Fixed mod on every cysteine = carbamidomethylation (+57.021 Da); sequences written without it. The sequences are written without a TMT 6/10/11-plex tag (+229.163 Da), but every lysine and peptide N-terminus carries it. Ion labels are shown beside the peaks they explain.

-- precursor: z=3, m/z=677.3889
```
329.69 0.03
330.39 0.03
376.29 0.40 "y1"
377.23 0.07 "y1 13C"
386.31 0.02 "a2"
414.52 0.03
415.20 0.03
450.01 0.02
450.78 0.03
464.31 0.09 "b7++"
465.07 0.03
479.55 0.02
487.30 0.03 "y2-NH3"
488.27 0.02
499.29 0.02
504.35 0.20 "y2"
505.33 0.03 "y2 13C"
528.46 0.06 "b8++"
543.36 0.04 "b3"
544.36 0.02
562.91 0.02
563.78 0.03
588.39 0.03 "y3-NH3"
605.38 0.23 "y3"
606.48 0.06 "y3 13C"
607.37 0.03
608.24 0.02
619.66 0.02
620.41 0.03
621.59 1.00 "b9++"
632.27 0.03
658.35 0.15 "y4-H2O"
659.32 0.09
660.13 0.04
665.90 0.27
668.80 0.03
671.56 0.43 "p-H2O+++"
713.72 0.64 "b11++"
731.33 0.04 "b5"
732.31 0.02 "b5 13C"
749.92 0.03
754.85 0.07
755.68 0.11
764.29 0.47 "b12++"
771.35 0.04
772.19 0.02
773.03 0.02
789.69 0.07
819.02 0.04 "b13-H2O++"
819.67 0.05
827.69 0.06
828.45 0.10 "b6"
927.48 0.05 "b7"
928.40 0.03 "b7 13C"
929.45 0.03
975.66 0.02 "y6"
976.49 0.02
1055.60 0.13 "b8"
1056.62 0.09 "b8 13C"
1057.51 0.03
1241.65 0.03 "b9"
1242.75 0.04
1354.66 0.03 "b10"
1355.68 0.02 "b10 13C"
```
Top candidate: IAEMGPVQWLATQK (99%)
Explained intensity: 76%
Bonds covered: 10 of 13
Protein match: Interleukin-17 receptor B (IL17RB, Q9NRM6)
Protein's organism: Homo sapiens
Order taken from the database: I1-E3, M4-G5

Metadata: Species sampled: Homo sapiens. Conditions of this sample: material: cell line lysate. The protease used was trypsin. Measured on Orbitrap Fusion (CID). Expect fragment mass errors of up to 0.5 m/z.